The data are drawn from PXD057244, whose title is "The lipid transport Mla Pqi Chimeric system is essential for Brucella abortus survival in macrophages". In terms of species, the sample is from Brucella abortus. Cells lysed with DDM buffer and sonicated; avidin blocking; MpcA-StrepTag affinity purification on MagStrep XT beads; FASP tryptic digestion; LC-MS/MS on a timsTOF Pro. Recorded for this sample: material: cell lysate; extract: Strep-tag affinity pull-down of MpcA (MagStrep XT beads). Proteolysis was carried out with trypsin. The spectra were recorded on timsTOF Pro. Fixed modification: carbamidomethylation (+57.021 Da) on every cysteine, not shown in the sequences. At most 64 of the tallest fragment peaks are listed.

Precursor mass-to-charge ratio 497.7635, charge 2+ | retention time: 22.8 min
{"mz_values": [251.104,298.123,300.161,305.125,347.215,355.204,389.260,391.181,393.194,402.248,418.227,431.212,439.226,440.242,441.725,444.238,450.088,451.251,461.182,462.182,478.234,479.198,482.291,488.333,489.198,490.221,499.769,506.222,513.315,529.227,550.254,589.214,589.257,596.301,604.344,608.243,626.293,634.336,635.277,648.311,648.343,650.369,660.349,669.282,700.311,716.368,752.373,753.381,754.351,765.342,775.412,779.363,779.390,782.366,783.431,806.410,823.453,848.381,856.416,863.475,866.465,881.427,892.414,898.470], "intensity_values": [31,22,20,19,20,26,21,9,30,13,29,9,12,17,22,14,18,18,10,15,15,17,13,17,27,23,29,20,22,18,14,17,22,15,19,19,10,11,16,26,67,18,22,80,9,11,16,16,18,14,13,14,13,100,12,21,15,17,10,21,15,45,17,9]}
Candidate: IVIYDTDR - 99%
Modified residues: none; Formula: C44H71N11O15; Precursor error: -0.7 ppm; Cleavages seen: 5 of 7; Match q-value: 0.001; From protein: Uncharacterized protein (BruAb1_1995, Q57AN7); Protein's organism: Brucella abortus; Precursor neutral mass: 993.512 Da
Annotated peaks:
m/z 489.198: y4-NH3
m/z 506.222: y4
m/z 604.344: b5
m/z 669.282: y5
m/z 765.342: y6-NH3
m/z 782.366: y6
m/z 881.427: y7